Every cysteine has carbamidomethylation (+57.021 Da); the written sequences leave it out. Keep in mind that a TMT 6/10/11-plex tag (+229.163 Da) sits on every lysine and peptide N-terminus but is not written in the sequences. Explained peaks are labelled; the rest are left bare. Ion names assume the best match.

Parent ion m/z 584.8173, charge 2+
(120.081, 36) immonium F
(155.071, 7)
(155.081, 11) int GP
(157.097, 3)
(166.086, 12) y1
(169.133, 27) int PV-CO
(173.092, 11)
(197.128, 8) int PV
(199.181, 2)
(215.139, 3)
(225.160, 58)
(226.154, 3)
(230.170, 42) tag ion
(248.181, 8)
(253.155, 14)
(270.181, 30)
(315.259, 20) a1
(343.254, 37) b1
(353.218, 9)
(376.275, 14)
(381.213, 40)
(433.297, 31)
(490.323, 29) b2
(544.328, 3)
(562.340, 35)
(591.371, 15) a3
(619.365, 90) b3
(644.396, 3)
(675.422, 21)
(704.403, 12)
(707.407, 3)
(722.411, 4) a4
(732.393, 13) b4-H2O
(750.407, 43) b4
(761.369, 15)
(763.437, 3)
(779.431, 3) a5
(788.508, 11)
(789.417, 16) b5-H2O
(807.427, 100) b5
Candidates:
- IFEMGPVF, very high
Elemental formula: C54[13C]4H86N9[15N]O13S
Calculated monoisotopic mass: 1167.6201 Da
Matched intensity: 60%
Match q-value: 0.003
Organism: Homo sapiens

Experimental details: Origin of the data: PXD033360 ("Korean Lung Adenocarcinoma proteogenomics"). The origin of the sample is Homo sapiens. Sample details: material: lung tissue; clinical group: never-smoker lung adenocarcinoma without EGFR or ALK alteration; extract: tryptic peptides, high-pH reversed-phase fraction, global proteome; fraction: 14. The peptides result from digestion with trypsin. MS2 spectra: HCD, acquired on Q Exactive.